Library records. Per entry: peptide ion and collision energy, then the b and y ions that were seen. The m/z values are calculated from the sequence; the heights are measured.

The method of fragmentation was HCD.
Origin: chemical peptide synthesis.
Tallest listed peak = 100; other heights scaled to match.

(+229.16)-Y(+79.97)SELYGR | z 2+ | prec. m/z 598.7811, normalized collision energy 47
175.119; 85 <y1>
232.140; 42 <y2>
395.204; 31 <y3>
473.200; 36 <b1>
508.288; 31 <y4>
560.232; 36 <b2>
637.330; 7 <y5>
689.274; 100 <b3>
724.362; 11 <y6>
802.359; 19 <b4>
965.422; 2 <b5>

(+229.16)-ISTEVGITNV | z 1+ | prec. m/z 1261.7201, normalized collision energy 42
232.129; 2 <y2>
343.254; 71 <b1>
430.286; 58 <b2>
531.334; 45 <b3>
660.377; 100 <b4>
759.445; 20 <b5>
816.466; 32 <b6>
929.551; 3 <b7>

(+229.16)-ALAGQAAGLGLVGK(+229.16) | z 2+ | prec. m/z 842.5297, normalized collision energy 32
301.207; 70 <b1>
376.276; 30 <y1>
414.291; 77 <b2>
433.297; 100 <y2>
485.328; 64 <b3>
532.366; 44 <y3>
542.350; 27 <b4>
645.450; 14 <y4>
670.409; 48 <b5>
692.430; 1 <y13(2+)>
702.471; 53 <y5>
741.446; 42 <b6>
812.483; 32 <b7>
815.555; 12 <y6>
869.504; 20 <b8>
872.577; 36 <y7>
943.614; 27 <y8>
982.588; 19 <b9>
1014.651; 20 <y9>
1039.610; 13 <b10>
1142.709; 5 <y10>
1152.694; 14 <b11>
1199.731; 21 <y11>
1251.762; 14 <b12>
1270.768; 18 <y12>
1308.784; 3 <b13>
1383.852; 10 <y13>

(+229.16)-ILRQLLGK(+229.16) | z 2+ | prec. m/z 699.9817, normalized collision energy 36
343.254; 79 <b1>
370.753; 2 <b4(2+)>
376.276; 61 <y1>
427.295; 3 <b5(2+)>
433.297; 100 <y2>
456.338; 41 <b2>
472.316; 22 <y6(2+)>
483.837; 8 <b6(2+)>
512.347; 5 <b7(2+)>
528.858; 32 <y7(2+)>
546.381; 63 <y3>
612.439; 74 <b3>
659.465; 57 <y4>
740.498; 21 <b4>
787.524; 84 <y5>
853.582; 19 <b5>
943.625; 18 <y6>
966.666; 37 <b6>
1023.688; 27 <b7>
1056.709; 38 <y7>

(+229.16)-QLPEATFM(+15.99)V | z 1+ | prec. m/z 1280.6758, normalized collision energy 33
265.122; 3 <y2>
358.229; 83 <b1>
412.190; 3 <y3>
471.313; 100 <b2>
568.366; 3 <b3>
697.408; 34 <b4>
768.445; 31 <b5>
810.370; 13 <y7>
869.493; 29 <b6>
923.454; 3 <y8>
1016.561; 17 <b7>
1163.597; 2 <b8>

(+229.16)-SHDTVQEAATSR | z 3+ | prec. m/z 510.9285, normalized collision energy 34
175.119; 11 <y1>
227.634; 13 <b2(2+)>
285.148; 54 <b3(2+)>
335.672; 100 <b4(2+)>
363.199; 20 <y3>
385.206; 6 <b5(2+)>
434.236; 20 <y4>
449.235; 19 <b6(2+)>
454.261; 12 <b2>
505.273; 52 <y5>
513.756; 10 <b7(2+)>
569.288; 19 <b3>
634.315; 55 <y6>
635.317; 15 <b10(2+)>
670.336; 25 <b4>
762.374; 64 <y7>
769.404; 26 <b5>
861.442; 8 <y8>

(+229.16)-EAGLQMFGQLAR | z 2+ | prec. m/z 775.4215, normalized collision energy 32
175.119; 60 <y1>
246.156; 7 <y2>
359.213; 71 <b1>
430.250; 39 <b2>
487.271; 23 <b3>
544.320; 13 <y5>
600.355; 33 <b4>
691.389; 19 <y6>
728.414; 64 <b5>
822.429; 23 <y7>
859.455; 59 <b6>
950.488; 30 <y8>
1006.523; 23 <b7>
1063.544; 37 <b8>
1120.593; 40 <y10>
1191.603; 100 <b9>
1304.687; 17 <b10>
1375.724; 25 <b11>

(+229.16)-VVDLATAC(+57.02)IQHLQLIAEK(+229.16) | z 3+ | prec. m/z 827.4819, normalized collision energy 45
329.239; 35 <b1>
376.276; 42 <y1>
428.307; 17 <b2>
505.318; 20 <y2>
543.334; 100 <b3>
576.355; 39 <y3>
656.418; 56 <b4>
689.440; 20 <y4>
719.390; 1 <b11(2+)>
727.455; 58 <b5>
802.524; 11 <y5>
828.503; 27 <b6>
899.540; 24 <b7>
930.582; 6 <y6>
969.556; 10 <y15(2+)>
1043.666; 4 <y7>
1059.571; 19 <b8>
1172.655; 4 <b9>
1180.725; 1 <y8>
1300.713; 4 <b10>

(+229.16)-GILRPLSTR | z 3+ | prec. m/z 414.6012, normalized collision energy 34
175.119; 29 <y1>
276.167; 3 <y2>
287.171; 10 <y5(2+)>
335.234; 55 <b4(2+)>
363.199; 24 <y3>
365.222; 4 <y6(2+)>
383.760; 4 <b5(2+)>
400.276; 63 <b2>
440.303; 12 <b6(2+)>
476.283; 14 <y4>
478.306; 3 <y8(2+)>
483.819; 16 <b7(2+)>
513.360; 29 <b3>
534.342; 14 <b8(2+)>
573.336; 100 <y5>

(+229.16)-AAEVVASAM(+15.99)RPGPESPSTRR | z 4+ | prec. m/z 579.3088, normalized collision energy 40
175.119; 36 <y1>
216.638; 1 <y3(2+)>
301.207; 9 <b1>
308.680; 13 <y5(2+)>
352.196; 27 <y6(2+)>
372.244; 18 <b2>
413.890; 2 <y11(3+)>
465.244; 4 <y8(2+)>
493.754; 3 <y9(2+)>
501.287; 100 <b3>
519.300; 3 <y4>
542.281; 18 <y10(2+)>
600.355; 86 <b4>
616.353; 5 <y5>
693.374; 2 <b12(2+)>
699.424; 22 <b5>
703.385; 4 <y6>
729.368; 1 <y13(2+)>
741.900; 3 <b13(2+)>
770.461; 7 <b6>
772.884; 1 <y14(2+)>
808.402; 3 <y15(2+)>
857.493; 2 <b7>
929.480; 2 <y8>
1007.510; 1 <y19(2+)>
1083.554; 3 <y10>

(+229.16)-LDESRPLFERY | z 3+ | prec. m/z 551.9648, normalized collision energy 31
182.081; 15 <y1>
338.182; 8 <y2>
412.719; 8 <y6(2+)>
415.732; 46 <b5(2+)>
458.281; 46 <b2>
534.285; 100 <y8(2+)>
587.324; 77 <b3>
594.335; 15 <b8(2+)>
598.807; 38 <y9(2+)>
614.293; 8 <y4>
656.320; 8 <y10(2+)>
658.856; 31 <b9(2+)>
674.356; 8 <b4>
824.430; 69 <y6>